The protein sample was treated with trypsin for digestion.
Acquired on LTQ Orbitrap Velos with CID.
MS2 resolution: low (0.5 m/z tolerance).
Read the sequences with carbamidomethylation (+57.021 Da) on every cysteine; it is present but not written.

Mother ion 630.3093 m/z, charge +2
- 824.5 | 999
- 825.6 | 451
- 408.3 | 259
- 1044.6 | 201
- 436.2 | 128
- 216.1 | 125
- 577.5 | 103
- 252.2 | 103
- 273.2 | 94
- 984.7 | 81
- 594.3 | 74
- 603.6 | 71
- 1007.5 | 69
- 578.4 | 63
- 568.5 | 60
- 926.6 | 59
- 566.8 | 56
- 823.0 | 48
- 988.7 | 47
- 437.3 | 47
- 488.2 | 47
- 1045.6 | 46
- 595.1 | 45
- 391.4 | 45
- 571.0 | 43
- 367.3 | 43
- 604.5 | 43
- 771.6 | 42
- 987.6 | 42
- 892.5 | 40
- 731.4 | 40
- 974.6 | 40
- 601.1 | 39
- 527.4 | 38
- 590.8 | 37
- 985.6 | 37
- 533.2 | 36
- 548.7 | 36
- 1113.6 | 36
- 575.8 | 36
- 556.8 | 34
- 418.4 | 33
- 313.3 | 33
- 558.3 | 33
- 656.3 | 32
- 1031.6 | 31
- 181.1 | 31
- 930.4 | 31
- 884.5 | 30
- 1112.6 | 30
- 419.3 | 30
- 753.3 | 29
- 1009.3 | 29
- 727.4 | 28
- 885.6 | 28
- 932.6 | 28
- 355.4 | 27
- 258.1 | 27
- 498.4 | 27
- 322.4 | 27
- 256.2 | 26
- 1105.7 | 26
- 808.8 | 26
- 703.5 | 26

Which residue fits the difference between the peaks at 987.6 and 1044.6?
The spacing comes out at 57.0. That corresponds to glycine (G), residue mass 57.0.

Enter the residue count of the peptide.
The peptide has 12 residues.

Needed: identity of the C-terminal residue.
Lysine [K].

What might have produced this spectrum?
SQGYPSSPTAEK[+8.0142] [99%]

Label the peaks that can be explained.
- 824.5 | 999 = y8+
- 825.6 | 451 = y8+ iso1
- 408.3 | 259 = a4+
- 1044.6 | 201 = y10+
- 436.2 | 128 = b4+
- 216.1 | 125 = b2+
- 577.5 | 103 = ?
- 252.2 | 103 = ?
- 273.2 | 94 = b3+
- 984.7 | 81 = ?
- 594.3 | 74 = ?
- 603.6 | 71 = ?
- 1007.5 | 69 = ?
- 578.4 | 63 = ?
- 568.5 | 60 = ?
- 926.6 | 59 = ?
- 566.8 | 56 = ?
- 823.0 | 48 = ?
- 988.7 | 47 = ?
- 437.3 | 47 = b4+ iso1
- 488.2 | 47 = ?
- 1045.6 | 46 = y10+ iso1
- 595.1 | 45 = ?
- 391.4 | 45 = ?
- 571.0 | 43 = ?
- 367.3 | 43 = ?
- 604.5 | 43 = ?
- 771.6 | 42 = ?
- 987.6 | 42 = y9+
- 892.5 | 40 = ?
- 731.4 | 40 = ?
- 974.6 | 40 = ?
- 601.1 | 39 = ?
- 527.4 | 38 = ?
- 590.8 | 37 = ?
- 985.6 | 37 = ?
- 533.2 | 36 = ?
- 548.7 | 36 = ?
- 1113.6 | 36 = ?
- 575.8 | 36 = ?
- 556.8 | 34 = ?
- 418.4 | 33 = ?
- 313.3 | 33 = ?
- 558.3 | 33 = ?
- 656.3 | 32 = ?
- 1031.6 | 31 = ?
- 181.1 | 31 = ?
- 930.4 | 31 = ?
- 884.5 | 30 = ?
- 1112.6 | 30 = ?
- 419.3 | 30 = ?
- 753.3 | 29 = ?
- 1009.3 | 29 = ?
- 727.4 | 28 = y7+
- 885.6 | 28 = ?
- 932.6 | 28 = ?
- 355.4 | 27 = ?
- 258.1 | 27 = ?
- 498.4 | 27 = ?
- 322.4 | 27 = ?
- 256.2 | 26 = b3-NH3+
- 1105.7 | 26 = b11+
- 808.8 | 26 = ?
- 703.5 | 26 = ?